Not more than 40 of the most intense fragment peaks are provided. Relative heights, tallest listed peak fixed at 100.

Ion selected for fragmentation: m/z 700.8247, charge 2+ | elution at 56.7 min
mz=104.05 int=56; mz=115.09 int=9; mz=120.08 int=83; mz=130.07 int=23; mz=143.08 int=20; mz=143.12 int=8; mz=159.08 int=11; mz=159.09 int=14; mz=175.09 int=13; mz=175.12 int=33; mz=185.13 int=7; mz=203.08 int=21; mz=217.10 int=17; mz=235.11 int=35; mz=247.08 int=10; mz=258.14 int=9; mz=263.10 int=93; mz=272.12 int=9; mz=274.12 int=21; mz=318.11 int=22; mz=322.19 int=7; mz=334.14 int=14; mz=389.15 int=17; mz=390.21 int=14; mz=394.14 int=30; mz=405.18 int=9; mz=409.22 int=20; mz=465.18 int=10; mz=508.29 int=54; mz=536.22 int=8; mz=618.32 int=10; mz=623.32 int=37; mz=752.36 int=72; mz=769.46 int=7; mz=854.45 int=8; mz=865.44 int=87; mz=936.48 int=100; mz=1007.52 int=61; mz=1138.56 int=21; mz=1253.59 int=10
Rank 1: FDMAALEDVSFR 90%
Modifications: none | Elemental formula: C62H93N15O20S | Monoisotopic mass: 1399.6442 Da | Matched intensity: 86% | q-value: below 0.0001 | Source protein: Pentapeptide repeat-containing protein (FRAAL2569, Q0RMN1) | Neutral mass: 1399.635 Da | Order taken from the database: none
Peak assignments:
mz,ion
104.05,imm. M
115.09,internal AA-CO
120.08,imm. F
143.08,internal AA
175.09,internal MA-CO
175.12,y1
185.13,internal AL
203.08,internal MA
235.11,a2
247.08,internal DM
263.10,b2
274.12,internal MAA
318.11,internal DMA
322.19,y2
389.15,internal DMAA
394.14,b3
409.22,y3
465.18,b4
508.29,y4
536.22,b5
623.32,y5
752.36,y6
865.44,y7
936.48,y8
1007.52,y9
1138.56,y10
1253.59,y11

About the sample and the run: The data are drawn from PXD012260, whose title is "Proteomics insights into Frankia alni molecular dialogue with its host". Species: Frankia alni ACN14a. Experimental condition: strain: ACN14a. The proteins had been digested by trypsin. Run on Q Exactive.